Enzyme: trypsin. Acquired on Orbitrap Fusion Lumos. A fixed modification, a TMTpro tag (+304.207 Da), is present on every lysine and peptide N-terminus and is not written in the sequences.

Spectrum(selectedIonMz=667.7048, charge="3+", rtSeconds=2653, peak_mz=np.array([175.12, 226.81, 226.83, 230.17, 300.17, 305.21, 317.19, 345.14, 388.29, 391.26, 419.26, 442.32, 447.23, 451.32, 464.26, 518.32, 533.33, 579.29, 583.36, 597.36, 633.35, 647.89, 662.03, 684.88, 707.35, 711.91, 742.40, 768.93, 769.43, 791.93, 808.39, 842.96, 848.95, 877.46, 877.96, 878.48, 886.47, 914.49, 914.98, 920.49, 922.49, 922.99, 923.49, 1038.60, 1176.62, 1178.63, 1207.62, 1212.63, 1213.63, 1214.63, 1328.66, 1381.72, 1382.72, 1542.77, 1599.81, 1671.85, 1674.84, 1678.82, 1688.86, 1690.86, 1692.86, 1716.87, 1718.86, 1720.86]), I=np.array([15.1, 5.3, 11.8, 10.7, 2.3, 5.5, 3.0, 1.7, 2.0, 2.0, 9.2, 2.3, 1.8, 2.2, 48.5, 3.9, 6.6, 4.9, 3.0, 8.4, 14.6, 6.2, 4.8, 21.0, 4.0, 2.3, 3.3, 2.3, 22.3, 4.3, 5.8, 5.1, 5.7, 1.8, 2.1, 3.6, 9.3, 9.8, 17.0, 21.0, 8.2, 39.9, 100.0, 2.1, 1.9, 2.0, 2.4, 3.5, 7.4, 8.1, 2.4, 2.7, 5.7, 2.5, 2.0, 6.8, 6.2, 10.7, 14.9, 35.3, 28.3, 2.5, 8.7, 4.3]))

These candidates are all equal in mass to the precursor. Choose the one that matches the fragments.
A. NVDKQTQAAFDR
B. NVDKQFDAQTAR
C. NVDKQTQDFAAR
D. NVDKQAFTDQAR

Option C. Ion types: b and y; matched: 14 for A, 11 for B, 19 for C and 11 for D.

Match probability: 0.99
Peak identities:
y4	464.26
b8++	769.43
y9++	684.88
y1	175.12
b3	633.35
b1	419.26
b5++	597.36
b4++	533.33
b6++	647.89
y7	808.39
tag ion	305.21
b9++	842.96
y5	579.29
precursor-NH3+++	662.03
y11++	791.93
y6	707.35
b2	518.32
b10++	878.48
y10++	742.40
y3	317.19
y3-NH3	300.17
b7++	711.91
a1	391.26
y4-NH3	447.23
internal TQD	345.14